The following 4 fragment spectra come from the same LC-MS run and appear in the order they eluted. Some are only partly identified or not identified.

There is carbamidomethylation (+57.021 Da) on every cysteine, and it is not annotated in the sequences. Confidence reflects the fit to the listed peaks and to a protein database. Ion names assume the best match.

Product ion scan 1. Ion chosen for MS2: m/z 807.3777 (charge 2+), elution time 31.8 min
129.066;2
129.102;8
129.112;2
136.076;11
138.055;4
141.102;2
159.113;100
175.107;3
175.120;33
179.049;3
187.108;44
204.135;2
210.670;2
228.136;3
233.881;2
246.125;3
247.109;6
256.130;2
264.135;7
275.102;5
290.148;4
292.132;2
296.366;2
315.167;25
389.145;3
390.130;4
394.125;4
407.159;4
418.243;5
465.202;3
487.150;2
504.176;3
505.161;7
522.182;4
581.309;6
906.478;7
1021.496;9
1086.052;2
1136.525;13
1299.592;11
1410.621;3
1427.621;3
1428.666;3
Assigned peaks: a2 at 159.113, b2 at 187.108, y1 at 175.120, b3 at 315.167, y9 at 1136.525, imm(Y) at 136.076, y10 at 1299.592, y8 at 1021.496, int(QY-28) at 264.135, y7 at 906.478, y4 at 581.309, y3 at 418.243, int(YDD) at 394.125, y2 at 290.148, int(QYD) at 407.159, int(QYDD) at 522.182, y11-17 at 1410.621, int(VQ) at 228.136, int(QY) at 292.132, imm(R) at 129.112
Assignment: SVQYDDVPEYKDR
Estimated confidence: 99%
Other possibilities: none
Molecular formula: C70H104N18O26
Error: +2.4 ppm
Neutral mass: 1612.741 Da
Stretches of unproven order: S1-V2, V7-E9

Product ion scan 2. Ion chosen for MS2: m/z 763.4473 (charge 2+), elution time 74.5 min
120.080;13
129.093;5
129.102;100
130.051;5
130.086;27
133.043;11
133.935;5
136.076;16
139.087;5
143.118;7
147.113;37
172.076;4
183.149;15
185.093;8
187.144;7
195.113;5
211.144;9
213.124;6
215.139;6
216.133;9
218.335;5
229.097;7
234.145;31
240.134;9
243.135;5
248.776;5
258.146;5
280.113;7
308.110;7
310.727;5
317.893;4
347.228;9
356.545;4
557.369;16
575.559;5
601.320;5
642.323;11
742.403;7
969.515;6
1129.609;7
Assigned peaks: y1-18 at 129.102, y1 at 147.113, y2 at 234.145, y1-17 at 130.086, y5 at 557.369, b2-18 at 240.134, y3 at 347.228, y2-18 at 216.133, b6 at 742.403, b8 at 969.515, b2 at 258.146
Assignment: KELEEIVQPIISK
Estimated confidence: 99%
Other possibilities: none
Molecular formula: C69H120N16O22
Error: +2.4 ppm
Neutral mass: 1524.880 Da
Stretches of unproven order: K1-E2, L3-I6, V7-Q8, P9-I10

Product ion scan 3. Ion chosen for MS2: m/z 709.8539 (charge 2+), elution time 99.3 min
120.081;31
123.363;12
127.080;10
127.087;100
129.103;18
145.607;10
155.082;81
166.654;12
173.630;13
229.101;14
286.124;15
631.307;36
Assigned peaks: a2 at 127.087, b2 at 155.082, y6 at 631.307, imm(F) at 120.081, y1-18 at 129.103, b3 at 286.124, int(PM) at 229.101
Assignment: GPMFELLPGESNK
Estimated confidence: 90%
Other possibilities: none
Molecular formula: C63H99N15O20S
Error: +1.5 ppm
Neutral mass: 1417.693 Da
Stretches of unproven order: G1-P2, F4-L7, P8-K13

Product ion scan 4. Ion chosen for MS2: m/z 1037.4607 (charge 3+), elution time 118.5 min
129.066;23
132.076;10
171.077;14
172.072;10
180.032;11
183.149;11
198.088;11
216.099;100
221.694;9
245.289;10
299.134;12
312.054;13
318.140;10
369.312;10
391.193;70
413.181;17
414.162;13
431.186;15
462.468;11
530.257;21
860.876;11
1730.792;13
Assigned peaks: b2 at 216.099, y3 at 391.193, b5 at 530.257, b4-18 at 413.181, b4 at 431.186, b4-17 at 414.162, b3-18 at 299.134, b2-18 at 198.088, y5^2+ at 318.140
Assignment: TNTNVNCPIECFMPLDVQADREDSRE
Estimated confidence: 60%
Other possibilities: none
Neutral mass: 3109.360 Da

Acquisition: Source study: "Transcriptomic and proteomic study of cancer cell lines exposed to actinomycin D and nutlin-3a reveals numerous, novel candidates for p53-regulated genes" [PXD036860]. In terms of species, the sample is from Homo sapiens. Sample conditions: strain: A549; time: 48 h; medium: DMEM + 10% FBS 24 h, then serum-free DMEM 24 h. The sample was digested using trypsin. These are HCD spectra acquired on Q Exactive.